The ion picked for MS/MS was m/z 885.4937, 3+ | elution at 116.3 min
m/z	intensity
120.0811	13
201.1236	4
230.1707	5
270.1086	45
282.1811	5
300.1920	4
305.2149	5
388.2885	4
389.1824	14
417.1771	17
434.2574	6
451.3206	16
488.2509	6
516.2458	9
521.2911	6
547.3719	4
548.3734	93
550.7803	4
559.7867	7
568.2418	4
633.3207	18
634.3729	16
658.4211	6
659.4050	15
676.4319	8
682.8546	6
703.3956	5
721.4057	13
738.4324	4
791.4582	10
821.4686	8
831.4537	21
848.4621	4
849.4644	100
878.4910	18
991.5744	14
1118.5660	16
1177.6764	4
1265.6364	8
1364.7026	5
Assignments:
849.4644: b5+
548.3734: y2+
270.1086: internal PGD
831.4537: b5-H2O+
878.4910: y5+
417.1771: internal PGDF
1118.5660: b8+
634.3729: b3+
451.3206: y1+
659.4050: y3-NH3+
991.5744: y6+
721.4057: b4+
120.0811: imm. F
791.4582: y4+
516.2458: internal PGDFV
821.4686: a5+
1265.6364: b9+
676.4319: y3+
658.4211: y3-H2O+
434.2574: b1+
521.2911: b2+
282.1811: internal VLS-H2O
1364.7026: b10+
305.2149: whole tag
703.3956: b4-H2O+
201.1236: internal SL
300.1920: internal VLS
1177.6764: y8+
Match: [TMTpro]-ESLSQPGDFVLSVLSDQPK[TMTpro] 0.99
Monoisotopic mass: 2653.4460 Da; Matched intensity: 86%; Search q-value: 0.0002; From protein: Tyrosine-protein phosphatase non-receptor type 6 (PTPN6, P29350); Protein positions: 137-155; Taxon: Homo sapiens; Measured neutral mass: 2653.459 Da; Order taken from the database: P6-D8, S12-V13

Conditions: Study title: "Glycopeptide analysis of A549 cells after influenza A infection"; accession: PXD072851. Experimental condition: organism: Homo sapiens; influenza A virus; strain: A549; material: cells; fraction: F14. The proteins were cleaved with trypsin. MS/MS fragmentation: HCD.